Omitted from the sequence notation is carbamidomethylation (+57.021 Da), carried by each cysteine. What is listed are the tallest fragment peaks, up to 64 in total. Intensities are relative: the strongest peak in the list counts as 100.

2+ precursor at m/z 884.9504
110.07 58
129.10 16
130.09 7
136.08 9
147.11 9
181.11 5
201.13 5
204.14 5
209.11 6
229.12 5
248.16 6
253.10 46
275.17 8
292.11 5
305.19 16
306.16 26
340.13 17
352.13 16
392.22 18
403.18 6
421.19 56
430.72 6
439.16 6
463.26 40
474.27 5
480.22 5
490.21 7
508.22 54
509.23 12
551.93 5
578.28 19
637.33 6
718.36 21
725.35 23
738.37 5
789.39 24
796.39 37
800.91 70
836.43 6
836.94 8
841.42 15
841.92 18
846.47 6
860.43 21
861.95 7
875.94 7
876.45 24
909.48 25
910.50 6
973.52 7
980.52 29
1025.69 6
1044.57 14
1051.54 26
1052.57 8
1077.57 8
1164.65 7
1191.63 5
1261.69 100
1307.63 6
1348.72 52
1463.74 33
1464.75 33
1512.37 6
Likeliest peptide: PAHDSPLAALAFDASGTK 99%
Modifications: none | Theoretical neutral mass: 1767.8792 Da | Mass error: +4.0 ppm | Bonds covered: 17 of 17 | Protein's organism: Homo sapiens
Fragment assignments:
110.07 → immonium H
129.10 → y1-H2O
130.09 → y1-NH3
147.11 → y1
181.11 → internal-AH-CO
209.11 → internal-AH
248.16 → y2
253.10 → internal-HD
305.19 → y3
306.16 → b3
340.13 → internal-HDS
392.22 → y4
403.18 → b4-H2O
421.19 → b4
430.72 → b9 2+
463.26 → y5
480.22 → a5
490.21 → b5-H2O
508.22 → b5
578.28 → y6
718.36 → b7
725.35 → y7
789.39 → b8
796.39 → y8
800.91 → y16 2+
836.43 → y17 2+
860.43 → b9
875.94 → precursor-H2O 2+
876.45 → precursor-NH3 2+
909.48 → y9
973.52 → b10
980.52 → y10
1044.57 → b11
1051.54 → y11
1164.65 → y12
1191.63 → b12
1261.69 → y13
1348.72 → y14
1463.74 → y15
1464.75 → b15

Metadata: The sample was sourced from Homo sapiens. Precursors were fragmented using HCD.